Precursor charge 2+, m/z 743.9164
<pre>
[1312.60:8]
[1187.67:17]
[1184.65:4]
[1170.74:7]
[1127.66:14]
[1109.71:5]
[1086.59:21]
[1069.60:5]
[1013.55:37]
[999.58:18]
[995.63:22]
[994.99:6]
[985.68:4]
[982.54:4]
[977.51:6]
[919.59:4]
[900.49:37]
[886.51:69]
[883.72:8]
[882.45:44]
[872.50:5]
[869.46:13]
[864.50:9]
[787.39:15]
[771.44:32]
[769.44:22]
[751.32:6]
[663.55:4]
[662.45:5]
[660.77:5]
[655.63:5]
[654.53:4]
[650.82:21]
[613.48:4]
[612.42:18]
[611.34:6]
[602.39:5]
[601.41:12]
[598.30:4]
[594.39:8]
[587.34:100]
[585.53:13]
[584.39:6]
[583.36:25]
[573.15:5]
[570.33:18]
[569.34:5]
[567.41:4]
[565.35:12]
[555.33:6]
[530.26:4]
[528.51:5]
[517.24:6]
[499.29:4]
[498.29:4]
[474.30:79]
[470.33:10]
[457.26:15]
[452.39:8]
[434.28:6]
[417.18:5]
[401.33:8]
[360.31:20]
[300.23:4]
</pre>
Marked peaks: 360.31 (y3 +GQR), 474.30 (y4 +N), 587.34 (y5 +L), 771.44 (y7 +AI), 886.51 (y8 +D), 999.58 (y9 +L), 1086.59 (y10 +S), 1187.67 (y11 +T), 594.39 (y11++), 650.82 (y12++ +L), 300.23 (b3 +SVL), 401.33 (b4 +T), 601.41 (b6 +SL), 787.39 (b8 +DA), 900.49 (b9 +I), 1013.55 (b10 +L), 1127.66 (b11 +N), 1184.65 (b12 +G), 1312.60 (b13 +Q), 457.26 (y4-NH3), 569.34 (y5-H2O), 570.33 (y5-NH3), 869.46 (y8-NH3), 982.54 (y9-NH3), 1069.60 (y10-NH3), 585.53 (y11-H2O++), 470.33 (b5-H2O), 583.36 (b6-H2O), 769.44 (b8-H2O), 882.45 (b9-H2O), 995.63 (b10-H2O), 1109.71 (b11-H2O), 872.50 (a9), 985.68 (a10), 602.39 (b6 iso1)
Assignment: SVLTSLDAILNGQR
ID confidence: secure
Not ruled out: none found
PTMs: none | Backbone bonds with an ion: 12 of 13 | Source protein: D,D-heptose 1,7-bisphosphate phosphatase (hisB, Q6MJ42) | Position in protein: 76-89 | Protein's organism: Bdellovibrio bacteriovorus | Stretches of unproven order: S1-V2

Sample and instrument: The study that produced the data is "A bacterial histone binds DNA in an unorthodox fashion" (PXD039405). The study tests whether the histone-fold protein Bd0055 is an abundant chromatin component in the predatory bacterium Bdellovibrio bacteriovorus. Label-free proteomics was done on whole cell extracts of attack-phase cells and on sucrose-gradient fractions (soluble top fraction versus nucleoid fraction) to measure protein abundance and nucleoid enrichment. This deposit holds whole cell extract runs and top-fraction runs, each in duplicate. The sample: organism: Bdellovibrio bacteriovorus; material: cells; extract: sucrose gradient top fraction (soluble cytosolic proteins); method: LTQ Orbitrap Velos, CID, 120 min stepped gradient. Proteins were digested with trypsin. The fragments were produced by CID. The fragment scans are low resolution (about ±0.5 m/z).